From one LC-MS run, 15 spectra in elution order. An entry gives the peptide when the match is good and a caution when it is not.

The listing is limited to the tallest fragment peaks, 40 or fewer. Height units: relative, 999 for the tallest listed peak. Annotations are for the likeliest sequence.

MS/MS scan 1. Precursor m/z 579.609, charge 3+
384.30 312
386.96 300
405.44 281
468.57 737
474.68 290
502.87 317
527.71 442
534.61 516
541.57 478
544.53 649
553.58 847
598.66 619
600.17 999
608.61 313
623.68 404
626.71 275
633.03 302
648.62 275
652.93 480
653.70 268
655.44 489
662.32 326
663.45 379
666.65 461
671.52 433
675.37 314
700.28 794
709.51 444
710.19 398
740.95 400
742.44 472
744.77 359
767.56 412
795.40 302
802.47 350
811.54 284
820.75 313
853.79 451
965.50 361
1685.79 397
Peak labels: y6 (767.56), y6^2 (384.30), y8 (965.50), y11^2 (662.32), y12^2 (742.44), y14^2 (820.75), b7^2 (386.96), b10^2 (534.61), b11^2 (598.66), y14-H2O^2 (811.54), y8-H2O^2 or y8-NH3^2 (474.68)
Ranked matches:
1) PGVC(cam)SRDPTPEQTHR	high
PTMs: carbamidomethylation on C4
Bonds covered: 7 of 14
Organism: Homo sapiens

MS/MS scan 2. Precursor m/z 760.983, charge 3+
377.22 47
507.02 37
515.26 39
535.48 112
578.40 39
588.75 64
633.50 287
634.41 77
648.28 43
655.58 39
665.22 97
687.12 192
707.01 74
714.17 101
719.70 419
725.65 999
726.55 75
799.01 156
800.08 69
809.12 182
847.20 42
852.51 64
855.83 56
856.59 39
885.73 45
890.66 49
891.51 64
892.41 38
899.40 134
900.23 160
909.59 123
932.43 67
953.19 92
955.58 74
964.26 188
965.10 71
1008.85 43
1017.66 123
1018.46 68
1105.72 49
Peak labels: y10^2 (588.75), y12^2 (687.12), y14^2 (809.12), y16^2 (909.59), y17^2 (953.19), b3 (377.22), b6 (665.22), b13^2 (707.01), b6-NH3 (648.28), y18^2 or b18^2 (1017.66)
Ranked matches:
1) SC(cam)ESNSPFPVHP(ox)GTAEC(cam)C(cam)TK	very low

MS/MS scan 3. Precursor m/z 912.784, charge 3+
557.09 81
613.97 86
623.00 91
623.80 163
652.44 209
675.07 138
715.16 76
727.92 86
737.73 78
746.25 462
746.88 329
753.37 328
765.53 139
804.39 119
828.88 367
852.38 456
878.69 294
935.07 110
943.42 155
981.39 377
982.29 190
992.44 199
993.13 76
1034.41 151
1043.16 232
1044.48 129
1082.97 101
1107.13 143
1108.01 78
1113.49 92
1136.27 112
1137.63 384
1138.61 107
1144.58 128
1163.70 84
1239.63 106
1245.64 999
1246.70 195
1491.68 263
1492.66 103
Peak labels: y5 (652.44), y6 (753.37), y7 (852.38), y8 (981.39), y10 (1137.63), y13 (1491.68), y13^2 (746.25), b11 (1245.64), b11^2 (623.80), b15^2 (828.88), b16^2 (878.69), b17^2 (943.42), b18^2 (992.44), b19^2 (1043.16), b10-NH3 (1113.49), y8 iso1 (982.29), y10 iso1 (1138.61), b11 iso1 (1246.70), y13 iso1 (1492.66)
Ranked matches:
1) HRQGPVNLLS(fo)DPEQGVEVTGQYER	very low
2) (fo)-HRQGPVNLLSDPEQGVEVTGQYER	very low

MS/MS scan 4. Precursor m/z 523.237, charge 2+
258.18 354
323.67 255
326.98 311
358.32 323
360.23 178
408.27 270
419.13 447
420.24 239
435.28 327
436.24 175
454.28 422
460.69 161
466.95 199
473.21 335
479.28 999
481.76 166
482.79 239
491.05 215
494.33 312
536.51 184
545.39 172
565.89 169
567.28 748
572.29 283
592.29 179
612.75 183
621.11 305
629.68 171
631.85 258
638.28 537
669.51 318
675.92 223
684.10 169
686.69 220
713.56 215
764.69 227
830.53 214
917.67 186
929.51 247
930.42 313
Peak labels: y3 (408.27), y4 (479.28), y5 (592.29), b3 (454.28), b4 (567.28), b5 (638.28)
Ranked matches:
1) (fo)-DYFIATC(cam)K	low

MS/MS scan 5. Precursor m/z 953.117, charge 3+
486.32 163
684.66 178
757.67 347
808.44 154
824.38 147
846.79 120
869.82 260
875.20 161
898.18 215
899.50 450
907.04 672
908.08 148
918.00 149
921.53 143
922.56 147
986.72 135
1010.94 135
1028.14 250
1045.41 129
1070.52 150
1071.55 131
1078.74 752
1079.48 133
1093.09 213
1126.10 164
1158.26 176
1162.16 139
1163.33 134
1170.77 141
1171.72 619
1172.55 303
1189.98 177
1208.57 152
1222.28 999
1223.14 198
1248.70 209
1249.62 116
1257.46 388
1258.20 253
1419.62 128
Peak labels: y7 (824.38), y15^2 (907.04), y17^2 (1028.14), y18^2 (1078.74), y19^2 (1171.72), y20^2 (1222.28), y21^2 (1257.46), b10 (1045.41), b15^2 (846.79), y21-H2O^2 (1248.70)
Ranked matches:
1) SGAQATWTELPWPHEKVDGALC(cam)M(ox)EK	very low
2) SGAQATWTELPW(ox)PHEKVDGALC(cam)MEK	very low

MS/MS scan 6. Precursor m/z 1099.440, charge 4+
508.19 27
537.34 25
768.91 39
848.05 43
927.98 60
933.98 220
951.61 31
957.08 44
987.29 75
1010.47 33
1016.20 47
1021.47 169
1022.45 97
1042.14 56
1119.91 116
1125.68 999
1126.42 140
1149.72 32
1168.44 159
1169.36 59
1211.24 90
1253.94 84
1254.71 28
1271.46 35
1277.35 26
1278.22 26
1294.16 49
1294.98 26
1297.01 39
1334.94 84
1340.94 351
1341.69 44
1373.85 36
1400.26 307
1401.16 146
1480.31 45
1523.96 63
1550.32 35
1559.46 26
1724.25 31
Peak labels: y4 (508.19), y12^2 (768.91), y15^2 (957.08), y21^2 (1294.16), y23^2 (1400.26), y23^3 (933.98), y24^2 (1480.31), y24^3 (987.29), y25^2 (1523.96), y25^3 (1016.20), y26^2 (1559.46), y28^3 (1125.68), y30^3 (1168.44), y31^3 (1211.24), y32^3 (1253.94), y34^3 (1340.94), y35^3 (1373.85), b9 (1021.47), y26-H2O^2 (1550.32), y28-NH3^3 or y28-H2O^3 (1119.91), y34-H2O^3 or y34-NH3^3 (1334.94), b9 iso1 (1022.45)
Ranked matches:
1) LYVPYEQGAPC(cam)ASC(cam)PDNC(cam)DDGLC(cam)TN(deam)GC(cam)KYEDLYSNC(cam)K	fairly high
PTMs: carbamidomethylation on C11, carbamidomethylation on C14, carbamidomethylation on C18, carbamidomethylation on C23, deamidation on N25, carbamidomethylation on C27 and carbamidomethylation on C36
Bonds covered: 14 of 36
Organism: Homo sapiens

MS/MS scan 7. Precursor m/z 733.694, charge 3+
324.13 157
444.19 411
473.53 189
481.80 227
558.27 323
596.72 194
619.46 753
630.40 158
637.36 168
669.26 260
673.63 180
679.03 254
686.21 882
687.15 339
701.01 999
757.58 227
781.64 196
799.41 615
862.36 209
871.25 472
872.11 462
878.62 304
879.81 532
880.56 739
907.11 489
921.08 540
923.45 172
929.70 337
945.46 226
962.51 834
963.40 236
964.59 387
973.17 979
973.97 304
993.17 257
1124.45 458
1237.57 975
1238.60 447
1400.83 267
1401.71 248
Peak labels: y4 (444.19), y5 (558.27), y6 (686.21), y7 (799.41), y8 (962.51), y8^2 (481.80), y15^2 (879.81), y16^2 (929.70), y17^2 (973.17), b8 (923.45), b10 (1124.45), b11 (1237.57), b11^2 (619.46), b12 (1400.83), b12^2 (701.01), b13^2 (757.58), b15^2 (878.62), b16^2 (907.11), y6-NH3 (669.26), y8-NH3 (945.46), b3-H2O (324.13), y6 iso1 (687.15), y8 iso1 (963.40), b11 iso1 (1238.60), b12 iso1 (1401.71)
Ranked matches:
1) (fo)-LISVDTEHSNIYLQNGPDR	medium

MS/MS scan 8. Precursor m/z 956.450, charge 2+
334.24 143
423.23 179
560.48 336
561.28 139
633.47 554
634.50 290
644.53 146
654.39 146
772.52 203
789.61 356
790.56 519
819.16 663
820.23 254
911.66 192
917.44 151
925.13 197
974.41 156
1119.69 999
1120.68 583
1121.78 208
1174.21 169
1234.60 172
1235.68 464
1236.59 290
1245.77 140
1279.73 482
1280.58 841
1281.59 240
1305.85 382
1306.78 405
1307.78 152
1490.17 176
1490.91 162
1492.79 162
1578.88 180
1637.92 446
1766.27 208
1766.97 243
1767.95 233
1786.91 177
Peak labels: y3 (423.23), y5 (633.47), y6 (789.61), y9 (1119.69), y9^2 (560.48), y10 (1234.60), y11 (1305.85), y14 (1578.88), b3 (334.24), b12 (1279.73), y6-NH3 (772.52), y11-H2O^2 (644.53), y5 iso1 (634.50), y9 iso1 (1120.68)
Ranked matches:
1) (fo)-TFGSGEADC(cam)GLRPLFEK	fairly high
PTMs: formylation on the N-terminus and carbamidomethylation on C9
Bonds covered: 7 of 16
Organism: Homo sapiens

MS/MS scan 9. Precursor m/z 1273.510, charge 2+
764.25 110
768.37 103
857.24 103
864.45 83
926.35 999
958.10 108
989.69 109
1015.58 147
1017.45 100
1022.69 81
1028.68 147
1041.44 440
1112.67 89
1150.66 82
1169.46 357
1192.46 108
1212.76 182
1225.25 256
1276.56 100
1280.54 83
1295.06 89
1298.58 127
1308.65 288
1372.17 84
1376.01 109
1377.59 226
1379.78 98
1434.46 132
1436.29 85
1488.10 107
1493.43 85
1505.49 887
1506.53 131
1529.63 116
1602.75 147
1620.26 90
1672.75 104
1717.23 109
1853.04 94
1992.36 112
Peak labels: y7 (926.35), y8 (1041.44), y9 (1112.67), y10 (1169.46), y11 (1298.58), y13 (1529.63), b8 (857.24), b9 (1017.45), b12 (1377.59), b13 (1434.46), b14 (1505.49), y11-H2O (1280.54), b7-H2O (768.37), b15-H2O (1602.75), b14 iso1 (1506.53)
Ranked matches:
1) (fo)-EVVSLTEAC(cam)C(cam)AEGADPDC(cam)YDTR	very low

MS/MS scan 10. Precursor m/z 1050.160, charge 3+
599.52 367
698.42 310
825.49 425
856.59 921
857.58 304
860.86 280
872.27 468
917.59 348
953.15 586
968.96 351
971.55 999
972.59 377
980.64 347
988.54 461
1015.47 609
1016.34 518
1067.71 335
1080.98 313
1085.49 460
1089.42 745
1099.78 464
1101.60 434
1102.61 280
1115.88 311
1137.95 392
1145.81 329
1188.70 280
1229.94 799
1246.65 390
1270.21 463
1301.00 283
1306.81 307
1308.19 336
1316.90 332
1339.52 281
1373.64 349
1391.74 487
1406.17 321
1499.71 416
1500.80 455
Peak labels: no ion series assigned
Ranked matches: not identified

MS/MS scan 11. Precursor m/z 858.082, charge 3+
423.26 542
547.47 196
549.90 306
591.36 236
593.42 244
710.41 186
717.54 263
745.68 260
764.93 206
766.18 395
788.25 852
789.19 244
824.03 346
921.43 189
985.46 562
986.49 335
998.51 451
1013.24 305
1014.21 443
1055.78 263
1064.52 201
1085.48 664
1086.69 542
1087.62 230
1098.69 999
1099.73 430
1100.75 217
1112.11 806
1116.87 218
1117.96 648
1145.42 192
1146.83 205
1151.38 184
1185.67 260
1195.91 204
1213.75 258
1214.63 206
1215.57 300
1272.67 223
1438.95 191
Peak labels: y5 (547.47), y6 (710.41), y8 (998.51), y9 (1085.48), b9 (985.46), b10 (1098.69), b10^2 (549.90), b11 (1185.67), b11^2 (593.42), b12 (1272.67), b15^2 (788.25), b18^2 (1013.24), b22^2 or y10 (1213.75), b9 iso1 (986.49), b10 iso1 (1099.73)
Ranked matches:
1) (fo)-GMTRPLSTLISSSQSC(cam)QYTLDAK	very low
2) GMTRPLS(fo)TLISSSQSC(cam)QYTLDAK	very low

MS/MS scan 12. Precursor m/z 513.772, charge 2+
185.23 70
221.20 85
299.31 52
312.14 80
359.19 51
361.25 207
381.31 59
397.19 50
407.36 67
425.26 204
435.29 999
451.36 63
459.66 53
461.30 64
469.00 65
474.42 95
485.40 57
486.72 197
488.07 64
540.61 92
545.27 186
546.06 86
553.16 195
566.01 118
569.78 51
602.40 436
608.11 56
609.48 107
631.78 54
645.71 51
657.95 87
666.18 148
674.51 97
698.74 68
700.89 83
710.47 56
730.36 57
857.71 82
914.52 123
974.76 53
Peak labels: y2 (361.25), y3 (474.42), y4 (602.40), y7^2 (435.29), b3 (312.14), b4 (425.26), b5 (553.16), b4-H2O (407.36), a4 (397.19)
Ranked matches:
1) (fo)-EPGLQIWR	fairly high
PTMs: formylation on the N-terminus
Bonds covered: 5 of 7

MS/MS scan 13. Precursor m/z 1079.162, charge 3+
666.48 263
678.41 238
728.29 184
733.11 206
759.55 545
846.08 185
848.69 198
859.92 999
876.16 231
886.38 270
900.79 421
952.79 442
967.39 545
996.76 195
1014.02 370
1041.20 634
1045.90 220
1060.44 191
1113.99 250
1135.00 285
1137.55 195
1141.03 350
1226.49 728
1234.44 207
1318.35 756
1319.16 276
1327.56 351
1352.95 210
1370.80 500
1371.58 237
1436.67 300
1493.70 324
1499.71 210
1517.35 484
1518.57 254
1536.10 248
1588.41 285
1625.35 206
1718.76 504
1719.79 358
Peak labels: y5 (678.41), y8 (967.39), y13 (1436.67), y14 (1493.70), y16 (1718.76), y16^2 (859.92), y17^2 (952.79), y22^2 (1226.49), y23^2 (1327.56), y24^2 (1370.80), y27^3 (1041.20), b11^2 (666.48), b12^2 (759.55), b15^2 (900.79), b20^2 (1135.00), b12-H2O (1499.71), b27-H2O^2 (1536.10), y16 iso1 (1719.79)
Ranked matches:
1) DGWHSW(ox)PIAHQWPQGPSAVDAAFSWEEK	very low
2) DGW(ox)HSWPIAHQWPQGPSAVDAAFSWEEK	very low

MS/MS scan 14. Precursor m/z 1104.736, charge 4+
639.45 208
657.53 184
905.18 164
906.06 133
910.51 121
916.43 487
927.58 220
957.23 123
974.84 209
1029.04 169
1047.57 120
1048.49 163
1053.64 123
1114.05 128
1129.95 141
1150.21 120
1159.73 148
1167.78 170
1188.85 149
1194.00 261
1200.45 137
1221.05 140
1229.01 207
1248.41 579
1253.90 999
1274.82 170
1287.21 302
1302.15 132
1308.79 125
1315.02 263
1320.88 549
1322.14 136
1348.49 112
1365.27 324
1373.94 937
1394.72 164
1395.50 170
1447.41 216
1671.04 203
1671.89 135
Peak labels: y11 (1348.49), y15^2 (905.18), y19^2 (1159.73), y21^2 (1274.82), y23^2 (1373.94), y27^3 (1053.64), y30^3 (1167.78), y33^3 (1253.90), y34^3 (1287.21), y35^3 (1320.88), b6 (657.53), b16 (1671.04), b6-H2O (639.45), b9 or y23^3 (916.43), b16 iso1 (1671.89)
Ranked matches:
1) EEVVTVGN(deam)SVNEGLNQPTDDSC(cam)FDPYTVSHYAVGDEWER	very low
2) EEVVTVGNSVN(deam)EGLNQPTDDSC(cam)FDPYTVSHYAVGDEWER	very low
3) EEVVTVGNSVNEGLN(deam)QPTDDSC(cam)FDPYTVSHYAVGDEWER	very low
4) EEVVTVGNSVNEGLNQ(deam)PTDDSC(cam)FDPYTVSHYAVGDEWER	very low

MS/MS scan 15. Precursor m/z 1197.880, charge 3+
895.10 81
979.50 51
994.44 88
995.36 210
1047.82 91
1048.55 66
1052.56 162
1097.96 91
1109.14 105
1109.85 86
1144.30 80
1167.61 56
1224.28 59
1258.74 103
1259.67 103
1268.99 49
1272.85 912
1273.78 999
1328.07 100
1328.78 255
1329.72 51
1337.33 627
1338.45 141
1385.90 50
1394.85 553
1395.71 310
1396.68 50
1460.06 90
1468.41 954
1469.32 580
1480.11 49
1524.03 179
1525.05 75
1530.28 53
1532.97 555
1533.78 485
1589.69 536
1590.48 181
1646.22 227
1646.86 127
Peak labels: y10 (1258.74), y14^2 (895.10), y16^2 (994.44), y18^2 (1109.14), y20^2 (1224.28), y21^2 (1272.85), y22^2 (1337.33), y23^2 (1394.85), y24^2 (1468.41), y25^2 (1532.97), y26^2 (1589.69), y27^2 (1646.22), b24^2 (1480.11), y22-H2O^2 (1328.07), b9 or y9-NH3 (1144.30)
Ranked matches:
1) WNILEFDEPTENDAQC(cam)LTRPYYSDVDIMR selected as M+1	low
2) WNILEFDEPTENDAQ(deam)C(cam)LTRPYYSDVDIMR	very low

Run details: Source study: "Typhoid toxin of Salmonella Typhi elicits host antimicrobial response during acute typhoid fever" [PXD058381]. Taxon: Homo sapiens. Plasma proteomics of human participants challenged with wild-type toxigenic or toxin-negative Salmonella Typhi, compared with uninfected baseline samples. The study asks which host proteins are released in response to typhoid toxin during bacteraemia. The sample: material: blood plasma, immunodepleted of 14 abundant proteins. The peptides result from digestion with trypsin. Precursors were fragmented using CID; instrument: LTQ Orbitrap Elite. Fragment masses are of low resolution, good to about 0.5 m/z.